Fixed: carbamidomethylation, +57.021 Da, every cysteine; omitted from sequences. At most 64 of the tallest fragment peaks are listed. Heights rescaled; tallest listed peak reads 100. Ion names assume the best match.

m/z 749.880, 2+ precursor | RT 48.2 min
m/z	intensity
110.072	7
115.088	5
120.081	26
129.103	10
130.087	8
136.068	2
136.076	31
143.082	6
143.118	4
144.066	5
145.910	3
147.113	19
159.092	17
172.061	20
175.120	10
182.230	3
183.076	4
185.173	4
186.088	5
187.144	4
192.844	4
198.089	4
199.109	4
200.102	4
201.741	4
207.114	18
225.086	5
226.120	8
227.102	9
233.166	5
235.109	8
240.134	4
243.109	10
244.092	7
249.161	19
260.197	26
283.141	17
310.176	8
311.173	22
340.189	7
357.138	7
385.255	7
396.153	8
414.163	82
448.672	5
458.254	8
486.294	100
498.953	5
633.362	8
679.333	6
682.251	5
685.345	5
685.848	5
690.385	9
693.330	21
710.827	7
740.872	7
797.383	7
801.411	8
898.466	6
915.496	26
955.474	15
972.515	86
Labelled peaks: 147.113 y1+, 260.197 y2+, 486.294 y4+, 633.362 y5+, 690.385 y6+, 915.496 y8+, 458.254 y8++, 972.515 y9+, 172.061 b1+, 357.138 b3+, 414.163 b4+, 129.103 y1-H2O+, 130.087 y1-NH3+, 801.411 y7-NH3+, 898.466 y8-NH3+, 225.086 b2-H2O+, 396.153 b4-H2O+, 144.066 a1+, 740.872 parent-H2O++, 186.088 int(AN), 199.109 int(PE-CO), 226.120 int(PQ), 227.102 int(PE), 243.109 int(ANG), 283.141 int(GPQ), 340.189 int(PEL), 120.081 Imm-F
Top hit: (ac)-EANGLGPQGFPELK
ID confidence: 0.99
Intensity explained: 64%; Bond coverage: 10 of 13; Observed mass: 1497.745 Da

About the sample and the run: This sample is of Homo sapiens origin. The digestion used trypsin. The data were collected using HCD fragmentation.